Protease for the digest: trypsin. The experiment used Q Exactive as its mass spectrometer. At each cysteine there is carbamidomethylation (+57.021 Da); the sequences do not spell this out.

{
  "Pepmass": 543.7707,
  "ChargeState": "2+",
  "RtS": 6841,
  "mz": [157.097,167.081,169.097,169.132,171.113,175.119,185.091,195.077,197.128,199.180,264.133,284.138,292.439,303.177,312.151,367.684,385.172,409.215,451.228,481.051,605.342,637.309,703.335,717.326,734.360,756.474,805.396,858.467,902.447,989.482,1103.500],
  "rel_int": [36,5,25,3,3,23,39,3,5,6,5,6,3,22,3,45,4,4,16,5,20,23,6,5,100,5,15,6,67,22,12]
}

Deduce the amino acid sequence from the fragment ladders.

Precursor m/z = 543.7707, charge = 2+, neutral mass = 1085.527 Da.

y-ion series, C-terminus onward, starting at 19.018 (water plus a proton):
y1 175.119: +156.101 = R
y3 451.228: +276.109 = maybe E + F; order not shown
y4 637.309: +186.081 = W
y5 734.360: +97.051 = P
y6 805.396: +71.036 = A
y7 902.447: +97.051 = P
y8 989.482: +87.035 = S
Mass difference, last y ion to MH+: 97.05 = P

So far the sequence reads PSPAPW<276.109>R, with masses in place of the unread parts.

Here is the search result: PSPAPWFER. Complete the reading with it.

- FE: calculated 276.111, observed 276.109
The whole peptide comes to 1085.529 Da, against 1085.527 measured.

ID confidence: 99%
Fragment annotation:
| m/z | ion |
|---|---|
| 175.119 | y1 +R |
| 451.228 | y3 +FE |
| 637.309 | y4 +W |
| 734.360 | y5 +P |
| 367.684 | y5++ |
| 805.396 | y6 +A |
| 902.447 | y7 +P |
| 989.482 | y8 +S |
| 185.091 | b2 +PS |
| 167.081 | b2-H2O |
| 264.133 | b3-H2O |
| 157.097 | a2 |
| 169.097 | internal PA |
| 284.138 | internal PW |